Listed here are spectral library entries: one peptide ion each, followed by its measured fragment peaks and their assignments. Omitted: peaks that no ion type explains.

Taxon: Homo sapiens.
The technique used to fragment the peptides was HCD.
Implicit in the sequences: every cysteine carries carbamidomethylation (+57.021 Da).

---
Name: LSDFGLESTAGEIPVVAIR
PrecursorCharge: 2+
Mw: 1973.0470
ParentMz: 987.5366
mz: [120.081,173.129,175.119,185.128,201.124,243.134,288.203,300.157,316.151,320.125,359.240,458.305,520.240,654.429,744.349,762.372,767.516,953.583,1024.618,1125.675,1212.704,1341.739,1511.838]
intensity: [47,7,34,18,21,18,19,9,24,7,28,8,25,100,8,9,35,78,66,41,73,57,19]
label: ["imm. F","a2","y1","internal AI","b2","internal LE","y2","internal GLE","b3","internal DFG","y3","y4","b5","y6","b7-18","b7","y7","y9","y10","y11","y12","y13","y15"]
Probability: 0.99